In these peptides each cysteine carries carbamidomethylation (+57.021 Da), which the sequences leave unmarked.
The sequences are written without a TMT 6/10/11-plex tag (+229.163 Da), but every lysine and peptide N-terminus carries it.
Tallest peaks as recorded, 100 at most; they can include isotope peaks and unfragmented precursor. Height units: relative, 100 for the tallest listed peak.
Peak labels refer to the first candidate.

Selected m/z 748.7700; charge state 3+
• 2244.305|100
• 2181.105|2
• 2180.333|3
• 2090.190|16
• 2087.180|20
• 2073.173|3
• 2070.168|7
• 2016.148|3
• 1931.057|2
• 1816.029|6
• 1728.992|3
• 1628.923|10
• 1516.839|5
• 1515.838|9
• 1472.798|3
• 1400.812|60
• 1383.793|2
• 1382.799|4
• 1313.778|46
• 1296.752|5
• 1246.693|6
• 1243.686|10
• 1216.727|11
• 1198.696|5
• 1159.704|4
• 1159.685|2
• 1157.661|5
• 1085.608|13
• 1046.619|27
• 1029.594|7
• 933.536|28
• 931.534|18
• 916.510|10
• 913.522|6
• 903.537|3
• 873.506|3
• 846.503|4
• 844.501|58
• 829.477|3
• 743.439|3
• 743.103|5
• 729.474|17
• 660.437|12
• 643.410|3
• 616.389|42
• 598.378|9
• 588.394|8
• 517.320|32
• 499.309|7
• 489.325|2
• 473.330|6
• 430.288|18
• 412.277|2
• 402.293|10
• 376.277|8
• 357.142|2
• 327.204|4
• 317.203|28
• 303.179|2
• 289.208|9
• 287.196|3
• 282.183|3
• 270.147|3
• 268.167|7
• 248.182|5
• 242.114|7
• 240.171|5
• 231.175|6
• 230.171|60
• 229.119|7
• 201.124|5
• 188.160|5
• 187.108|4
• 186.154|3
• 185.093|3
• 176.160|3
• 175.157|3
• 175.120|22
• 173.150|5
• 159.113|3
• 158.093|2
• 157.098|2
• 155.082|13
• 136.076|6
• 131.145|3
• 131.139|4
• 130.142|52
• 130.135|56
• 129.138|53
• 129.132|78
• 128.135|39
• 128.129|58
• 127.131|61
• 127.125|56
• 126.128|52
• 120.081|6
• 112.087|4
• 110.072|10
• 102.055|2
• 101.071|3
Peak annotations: y1 +R (175.120); y2 +Q (303.179); y3 +K (660.437); y5 +GE (846.503); y6 +S (933.536); y7 +L (1046.619); y8 +I (1159.704); y9 +G (1216.727); y10 +P (1313.778); y11 +S (1400.812); y12 +D (1515.838); y13 +I (1628.923); b1 +S (317.203); b2 +I (430.288); b3 +S (517.320); b4 +V (616.389); b5 +I (729.474); b6 +D (844.501); b7 +S (931.534); b9 +PG (1085.608); b10 +I (1198.696); y1-NH3 (158.093); y3-NH3 (643.410); y5-NH3 (829.477); y6-NH3 (916.510); y7-NH3 (1029.594); y10-NH3 (1296.752); y11-H2O (1382.799); b2-H2O (412.277); b3-H2O (499.309); b4-H2O (598.378); b7-H2O (913.522); a1 (289.208); a2 (402.293); a3 (489.325); a4 (588.394); a7 (903.537); p-NH3+++ (743.103); p (2244.305); PG internal (155.082); SP-CO internal (157.098); SV-CO internal (159.113); SP internal (185.093); SV internal (187.108); IS internal (201.124); ID internal (229.119); SPG internal (242.114); PGI internal (268.167); DSPG internal (357.142); immonium Q (101.071); immonium E (102.055); immonium R-NH3 (112.087); cleaved tag (230.171); reporter (126.128); reporter (127.125); reporter (127.131); reporter (128.129); reporter (128.135); reporter (129.132); reporter (129.138); reporter (130.135); reporter (130.142); reporter (131.139); reporter (131.145); cleaved tag M+1 (231.175); p-NH3+++ M+1 (743.439); y11-H2O M+1 (1383.793); y12 M+1 (1516.839)
Interpretation: SISVIDSPGILSGEKQR
Posterior probability: 99%
Formula: C92[13C]8H172N24[15N]2O31; Backbone bonds with an ion: 15 of 16; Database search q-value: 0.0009; Residues the ladder does not order: G13-E14

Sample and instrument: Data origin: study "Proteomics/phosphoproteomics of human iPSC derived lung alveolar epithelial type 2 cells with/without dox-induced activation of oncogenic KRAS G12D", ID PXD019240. Organism(s): Homo sapiens. Sample details: strain: iPSC line with NKX2-1 GFP and SFTPC tdTomato reporters; material: iPSC-derived alveolar epithelial type 2 cells; genotype: doxycycline-inducible KRAS G12D in AAVS1; extract: whole proteome; tmt mix: doxycycline vs vehicle. The protease used was trypsin. The instrument was Q Exactive HF-X. The software merged each recognised isotope cluster into one peak at charge 1.